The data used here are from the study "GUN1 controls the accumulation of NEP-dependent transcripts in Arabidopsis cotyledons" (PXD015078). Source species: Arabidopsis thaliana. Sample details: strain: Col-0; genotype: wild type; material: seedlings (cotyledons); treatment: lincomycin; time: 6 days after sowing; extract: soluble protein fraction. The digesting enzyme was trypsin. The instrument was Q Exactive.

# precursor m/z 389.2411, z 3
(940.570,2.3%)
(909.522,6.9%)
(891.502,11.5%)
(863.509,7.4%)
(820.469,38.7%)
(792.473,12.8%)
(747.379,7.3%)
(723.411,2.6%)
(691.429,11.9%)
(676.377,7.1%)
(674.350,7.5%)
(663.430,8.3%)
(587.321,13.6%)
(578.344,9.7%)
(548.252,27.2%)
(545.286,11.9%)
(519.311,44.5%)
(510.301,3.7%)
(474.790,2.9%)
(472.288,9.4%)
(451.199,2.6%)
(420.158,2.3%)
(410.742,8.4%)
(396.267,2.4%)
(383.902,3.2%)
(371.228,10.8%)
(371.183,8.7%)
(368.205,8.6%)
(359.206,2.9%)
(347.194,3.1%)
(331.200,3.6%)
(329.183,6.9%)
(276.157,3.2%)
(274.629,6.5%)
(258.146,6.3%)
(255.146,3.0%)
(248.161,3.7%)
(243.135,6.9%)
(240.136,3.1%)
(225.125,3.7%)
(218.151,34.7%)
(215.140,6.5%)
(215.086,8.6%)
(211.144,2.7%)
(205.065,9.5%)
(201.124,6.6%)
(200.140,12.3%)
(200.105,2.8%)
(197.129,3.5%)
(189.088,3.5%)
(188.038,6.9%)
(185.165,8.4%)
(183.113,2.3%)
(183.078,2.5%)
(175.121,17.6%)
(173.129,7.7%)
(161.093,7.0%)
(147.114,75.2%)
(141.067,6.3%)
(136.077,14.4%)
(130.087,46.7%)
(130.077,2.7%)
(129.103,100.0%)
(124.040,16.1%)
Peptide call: KPNRPLIEAK (near certain, 98%)
Modified residues: none
Monoisotopic mass: 1164.6979 Da
Precursor mass error: +3.1 ppm
Share of listed intensity explained: 50%
Bonds covered: 5 of 9
Protein: Lectin-like protein At1g53070 (At1g53070, Q9LNN2)
Protein positions: 228-237
Taxon: Arabidopsis thaliana
Measured neutral mass: 1164.701 Da
Residues the ladder does not order: N3-I7
Assigned peaks:
- 129.103: y1-H2O
- 130.087: y1-NH3
- 147.114: y1
- 200.140: y2-H2O
- 201.124: y2-NH3
- 218.151: y2
- 240.136: b4-NH3++
- 329.183: y3-H2O
- 347.194: y3
- 368.205: int. PNR
- 474.790: b8++
- 510.301: b9++
- 519.311: y9++
- 578.344: int. PNRPL
- 691.429: int. PNRPLI
- 940.570: y8